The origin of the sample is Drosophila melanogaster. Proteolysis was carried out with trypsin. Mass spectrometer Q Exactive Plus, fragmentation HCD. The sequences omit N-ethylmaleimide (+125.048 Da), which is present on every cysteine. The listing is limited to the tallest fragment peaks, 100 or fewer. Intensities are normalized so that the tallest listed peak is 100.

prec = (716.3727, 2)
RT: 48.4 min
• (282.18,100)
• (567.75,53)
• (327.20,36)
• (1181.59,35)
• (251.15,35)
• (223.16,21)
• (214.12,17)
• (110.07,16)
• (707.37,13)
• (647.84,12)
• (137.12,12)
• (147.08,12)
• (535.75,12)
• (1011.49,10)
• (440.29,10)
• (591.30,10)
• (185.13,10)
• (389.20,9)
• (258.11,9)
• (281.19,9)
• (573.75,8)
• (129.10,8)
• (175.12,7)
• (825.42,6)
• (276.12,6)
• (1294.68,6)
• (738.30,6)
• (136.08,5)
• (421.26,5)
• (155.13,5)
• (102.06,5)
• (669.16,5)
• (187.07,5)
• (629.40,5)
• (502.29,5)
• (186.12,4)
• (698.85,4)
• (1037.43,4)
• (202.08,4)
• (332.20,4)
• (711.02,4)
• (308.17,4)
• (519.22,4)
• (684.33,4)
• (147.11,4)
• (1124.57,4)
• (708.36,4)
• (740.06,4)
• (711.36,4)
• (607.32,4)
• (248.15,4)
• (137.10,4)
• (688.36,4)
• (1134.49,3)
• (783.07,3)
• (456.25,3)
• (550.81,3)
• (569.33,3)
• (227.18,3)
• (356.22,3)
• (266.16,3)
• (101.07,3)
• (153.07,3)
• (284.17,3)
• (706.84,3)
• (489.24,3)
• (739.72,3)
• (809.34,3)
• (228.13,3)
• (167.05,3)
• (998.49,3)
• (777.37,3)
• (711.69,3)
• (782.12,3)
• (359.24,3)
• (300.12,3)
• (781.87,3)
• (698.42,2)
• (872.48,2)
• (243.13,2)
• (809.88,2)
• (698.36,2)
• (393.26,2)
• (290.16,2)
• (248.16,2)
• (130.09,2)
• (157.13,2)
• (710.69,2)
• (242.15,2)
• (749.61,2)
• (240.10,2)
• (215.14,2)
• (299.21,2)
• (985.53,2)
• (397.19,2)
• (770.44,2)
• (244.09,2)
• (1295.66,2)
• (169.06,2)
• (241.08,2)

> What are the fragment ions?
y1 +R (175.12), y3 +AL (359.24), y6 +AEQ[Deamidated] (688.36), y7 +H (825.42), y9 +GE (1011.49), y10 +L (1124.57), y11 +G (1181.59), y11++ (591.30), y12 +L (1294.68), y12++ (647.84), b2 +HL (251.15), b3 +G (308.17), b4 +L (421.26), b6 +GE (607.32), b3-H2O (290.16), a2 (223.16), a4 (393.26), precursor-H2O++ (707.37), int(GLG) (228.13), imm. E (102.06), imm. H (110.07)

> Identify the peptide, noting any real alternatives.
HLGLGEHAEQ[Deamidated]ALR (95%)

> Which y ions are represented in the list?
y1, y3, y6, y7, y9, y10, y11 and y12.

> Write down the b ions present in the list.
b2, b3, b4 and b6.

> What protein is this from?
Programmed cell death protein 4 (Pdcd4, Q9VY91), residues 321 to 333.

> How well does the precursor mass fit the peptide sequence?
Referenced to the computed m/z of 716.3706, the error is +2.9 ppm.